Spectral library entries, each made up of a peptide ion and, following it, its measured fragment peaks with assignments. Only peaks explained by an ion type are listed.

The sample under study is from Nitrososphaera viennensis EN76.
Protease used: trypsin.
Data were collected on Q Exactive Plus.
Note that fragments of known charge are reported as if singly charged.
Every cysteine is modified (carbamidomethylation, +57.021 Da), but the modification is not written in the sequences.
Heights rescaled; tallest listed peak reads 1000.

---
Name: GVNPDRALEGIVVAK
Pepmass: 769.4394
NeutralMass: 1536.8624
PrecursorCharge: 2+
mz: [129.102,130.086,147.113,157.097,218.150,317.218,416.285,505.263,561.796,586.385,823.434,952.478,1009.510,1122.587,1193.653,1221.655,1292.724,1320.735,1391.751,1537.870]
intensity: [261,85,248,34,380,230,55,14,44,17,19,31,143,255,103,349,33,135,83,1000]
assignment: ["a2","y1-NH3","y1","b2","y2","y3","y4","b10++","b11++","y6","b8","b9","b10","b11","a12","b12","a13","b13","b14","precursor"]
Estimated probability: 99%